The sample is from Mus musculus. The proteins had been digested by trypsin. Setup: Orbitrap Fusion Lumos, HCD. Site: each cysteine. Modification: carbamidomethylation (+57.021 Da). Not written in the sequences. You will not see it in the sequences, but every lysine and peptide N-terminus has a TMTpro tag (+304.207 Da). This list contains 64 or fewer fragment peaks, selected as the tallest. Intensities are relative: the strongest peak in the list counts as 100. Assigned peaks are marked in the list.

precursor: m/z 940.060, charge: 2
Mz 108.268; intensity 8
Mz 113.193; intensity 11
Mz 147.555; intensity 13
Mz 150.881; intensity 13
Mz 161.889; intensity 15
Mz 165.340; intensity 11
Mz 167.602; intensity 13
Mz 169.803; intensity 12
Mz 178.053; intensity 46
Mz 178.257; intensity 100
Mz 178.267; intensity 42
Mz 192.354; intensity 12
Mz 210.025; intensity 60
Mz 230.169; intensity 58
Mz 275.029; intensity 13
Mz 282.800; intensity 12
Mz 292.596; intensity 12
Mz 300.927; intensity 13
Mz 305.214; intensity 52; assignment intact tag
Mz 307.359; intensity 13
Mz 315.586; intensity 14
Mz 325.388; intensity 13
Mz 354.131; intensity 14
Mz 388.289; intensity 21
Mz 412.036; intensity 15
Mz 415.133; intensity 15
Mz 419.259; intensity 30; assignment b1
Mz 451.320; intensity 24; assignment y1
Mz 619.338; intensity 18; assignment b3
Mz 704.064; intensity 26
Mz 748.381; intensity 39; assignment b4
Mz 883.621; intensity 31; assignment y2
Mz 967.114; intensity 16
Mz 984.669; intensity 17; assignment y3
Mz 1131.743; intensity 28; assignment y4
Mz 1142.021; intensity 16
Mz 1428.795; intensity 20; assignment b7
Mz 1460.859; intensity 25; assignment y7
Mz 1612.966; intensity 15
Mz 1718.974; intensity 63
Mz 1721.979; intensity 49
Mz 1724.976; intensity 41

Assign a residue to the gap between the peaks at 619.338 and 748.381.
With a residue mass of 129.043, glutamate (E) matches the gap of 129.043.

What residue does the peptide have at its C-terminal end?
Lysine, symbol K.

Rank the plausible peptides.
NAEEFTKK
Confidence in the match: 99%

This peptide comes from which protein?
Ubiquitin-conjugating enzyme E2 L3 (Ube2l3, P68037), residues 139 to 146.

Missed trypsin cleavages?
1 altogether: after K7.

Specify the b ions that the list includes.
b1, b3, b4 and b7.